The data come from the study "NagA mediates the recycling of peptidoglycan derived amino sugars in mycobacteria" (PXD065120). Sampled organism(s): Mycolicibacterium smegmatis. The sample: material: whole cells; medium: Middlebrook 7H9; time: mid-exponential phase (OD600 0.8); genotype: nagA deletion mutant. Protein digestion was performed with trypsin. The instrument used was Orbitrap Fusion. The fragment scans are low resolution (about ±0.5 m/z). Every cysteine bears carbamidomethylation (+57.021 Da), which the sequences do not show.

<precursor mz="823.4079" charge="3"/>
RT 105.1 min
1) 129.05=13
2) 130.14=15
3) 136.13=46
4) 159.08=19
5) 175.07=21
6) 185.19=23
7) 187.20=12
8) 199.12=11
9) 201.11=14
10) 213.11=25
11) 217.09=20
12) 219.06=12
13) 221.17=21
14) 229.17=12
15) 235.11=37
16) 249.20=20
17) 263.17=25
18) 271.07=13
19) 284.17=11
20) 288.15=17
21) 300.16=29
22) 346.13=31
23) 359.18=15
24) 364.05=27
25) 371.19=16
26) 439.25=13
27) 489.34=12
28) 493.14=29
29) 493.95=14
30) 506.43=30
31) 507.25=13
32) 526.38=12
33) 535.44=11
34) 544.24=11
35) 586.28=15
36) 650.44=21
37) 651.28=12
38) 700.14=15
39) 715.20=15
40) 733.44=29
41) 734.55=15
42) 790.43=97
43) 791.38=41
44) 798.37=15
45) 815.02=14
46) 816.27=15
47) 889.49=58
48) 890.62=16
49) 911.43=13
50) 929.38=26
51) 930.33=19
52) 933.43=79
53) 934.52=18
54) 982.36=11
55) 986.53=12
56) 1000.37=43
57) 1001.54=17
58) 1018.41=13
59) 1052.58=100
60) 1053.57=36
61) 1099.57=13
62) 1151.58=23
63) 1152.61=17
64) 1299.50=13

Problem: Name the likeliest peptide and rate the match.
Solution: GEHDFETLASETVYVGNIFALR 99%

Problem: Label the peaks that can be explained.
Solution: y1 (175.07), y2 (288.15), y3 (359.18), y4 (506.43), y6 (733.44), y7 (790.43), y8 (889.49), y9 (1052.58), y10 (1151.58), b4 (439.25), b5 (586.28), b6 (715.20), b7 (816.27), b8 (929.38), b9 (1000.37), b10++ (544.24), b8-H2O (911.43), b12-H2O (1299.50), b12-H2O++ (650.44), a2 (159.08), b7-H2O or y21-H2O+++ (798.37), b9-H2O or b18++ (982.36), immonium Y (136.13), y4 isotope (507.25), y6 isotope (734.55), y7 isotope (791.38), y8 isotope (890.62), b8 isotope (930.33), b9 isotope (1001.54), y9 isotope (1053.57), y10 isotope (1152.61)

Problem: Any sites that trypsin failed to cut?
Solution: Count: 0.